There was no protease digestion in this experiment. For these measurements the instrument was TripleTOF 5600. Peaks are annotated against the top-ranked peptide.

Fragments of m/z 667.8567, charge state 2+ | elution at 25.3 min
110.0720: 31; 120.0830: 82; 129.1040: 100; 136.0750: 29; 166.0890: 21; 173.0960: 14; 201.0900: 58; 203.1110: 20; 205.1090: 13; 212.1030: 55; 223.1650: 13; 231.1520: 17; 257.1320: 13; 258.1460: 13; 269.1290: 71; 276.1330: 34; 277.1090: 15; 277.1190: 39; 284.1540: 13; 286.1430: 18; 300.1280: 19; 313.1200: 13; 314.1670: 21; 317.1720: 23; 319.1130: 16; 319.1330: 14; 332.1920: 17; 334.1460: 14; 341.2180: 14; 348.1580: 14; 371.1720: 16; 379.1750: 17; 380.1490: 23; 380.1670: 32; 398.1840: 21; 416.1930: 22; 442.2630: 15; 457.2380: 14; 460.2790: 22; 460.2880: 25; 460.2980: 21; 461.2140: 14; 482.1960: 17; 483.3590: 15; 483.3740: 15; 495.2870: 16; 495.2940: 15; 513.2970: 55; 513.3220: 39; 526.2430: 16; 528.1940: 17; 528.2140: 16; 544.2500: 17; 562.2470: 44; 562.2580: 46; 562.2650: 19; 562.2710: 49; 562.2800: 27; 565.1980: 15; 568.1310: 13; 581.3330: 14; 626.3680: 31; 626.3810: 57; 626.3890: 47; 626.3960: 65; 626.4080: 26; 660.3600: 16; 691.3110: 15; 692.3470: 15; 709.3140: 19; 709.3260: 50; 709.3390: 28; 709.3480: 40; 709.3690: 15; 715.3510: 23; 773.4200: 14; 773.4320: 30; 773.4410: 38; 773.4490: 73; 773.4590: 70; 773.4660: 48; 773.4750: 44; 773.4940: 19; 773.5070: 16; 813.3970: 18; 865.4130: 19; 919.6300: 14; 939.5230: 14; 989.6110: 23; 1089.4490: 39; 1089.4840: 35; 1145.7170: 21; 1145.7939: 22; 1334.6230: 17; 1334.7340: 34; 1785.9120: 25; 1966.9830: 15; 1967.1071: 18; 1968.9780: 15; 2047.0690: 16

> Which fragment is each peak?
166.09 [y1 +F]; 562.27 [y5]; 709.33 [y6 +F]; 201.09 [b2 +AE]; 314.17 [b3 +I]; 442.26 [b4 +K]; 513.30 [b5 +A]; 626.39 [b6 +I]; 773.46 [b7 +F]; 276.13 [y2-H2O]; 277.12 [y2-NH3]; 334.15 [y3-NH3]; 495.29 [b5-H2O]; 120.08 [F immonium]

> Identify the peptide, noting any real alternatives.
{"AEIKAIFPNGQF": "99%"}

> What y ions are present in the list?
y1, y5 and y6.

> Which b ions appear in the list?
b2, b3, b4, b5, b6 and b7.

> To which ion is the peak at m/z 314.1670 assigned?
At m/z 314.1670 the ion is b3, which denotes the first 3 residues (AEI), charge 1+.